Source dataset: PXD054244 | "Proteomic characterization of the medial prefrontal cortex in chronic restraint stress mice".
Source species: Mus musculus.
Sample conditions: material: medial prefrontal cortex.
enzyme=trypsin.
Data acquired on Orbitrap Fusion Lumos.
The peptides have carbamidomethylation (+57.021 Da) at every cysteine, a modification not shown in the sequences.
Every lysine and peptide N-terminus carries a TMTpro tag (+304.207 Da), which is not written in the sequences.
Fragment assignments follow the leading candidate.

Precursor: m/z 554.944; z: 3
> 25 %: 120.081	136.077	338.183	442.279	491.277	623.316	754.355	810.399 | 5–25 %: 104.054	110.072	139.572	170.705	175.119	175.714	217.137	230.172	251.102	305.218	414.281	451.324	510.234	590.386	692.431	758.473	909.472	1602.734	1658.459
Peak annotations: 104.05 = Imm-M, 120.08 = Imm-F, 136.08 = Imm-Y, 175.12 = y1, 338.18 = y2, 491.28 = b2, 510.23 = y4, 623.32 = y5, 754.36 = y6, 810.40 = b5, 909.47 = b6
Suggested sequence: GEFGDVMLGDYR [99%]
Bond coverage: 7 of 11 | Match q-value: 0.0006 | From protein: Tyrosine-protein kinase CSK (Csk, P41241) | Observed mass: 1661.810 Da